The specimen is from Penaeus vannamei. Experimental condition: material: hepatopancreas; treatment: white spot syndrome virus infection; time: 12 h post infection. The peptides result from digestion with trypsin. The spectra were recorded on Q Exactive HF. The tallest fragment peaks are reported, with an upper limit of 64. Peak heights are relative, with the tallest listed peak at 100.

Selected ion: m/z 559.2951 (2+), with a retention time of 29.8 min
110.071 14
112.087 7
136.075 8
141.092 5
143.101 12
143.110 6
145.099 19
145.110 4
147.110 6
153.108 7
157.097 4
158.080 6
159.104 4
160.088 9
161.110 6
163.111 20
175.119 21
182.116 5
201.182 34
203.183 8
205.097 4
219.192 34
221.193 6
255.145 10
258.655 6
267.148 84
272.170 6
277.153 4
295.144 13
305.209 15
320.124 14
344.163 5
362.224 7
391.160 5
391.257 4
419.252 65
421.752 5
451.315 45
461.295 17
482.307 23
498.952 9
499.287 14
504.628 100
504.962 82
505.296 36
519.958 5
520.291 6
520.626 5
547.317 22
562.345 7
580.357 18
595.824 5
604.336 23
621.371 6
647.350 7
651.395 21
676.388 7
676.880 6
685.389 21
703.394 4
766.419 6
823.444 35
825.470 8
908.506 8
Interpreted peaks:
  267.148 a2
  295.144 b2
  305.209 whole tag
  320.124 internal FGD
  391.160 internal FGDA
  451.315 y1
  562.345 y2-H2O
  580.357 y2
  651.395 y3
  766.419 y4
  823.444 y5
Sequences that fit:
1. FFGDAEK(itraq8)	0.99
PTMs: an iTRAQ 8-plex tag on K7 | Elemental formula: C45[13C]7H76N11[15N]O15 | Calculated mass: 1116.5758 Da | Error: -0.2 ppm | Explained intensity: 25% | Bond coverage: 5 of 6 | Measured neutral mass: 1116.576 Da | Stretches of unproven order: none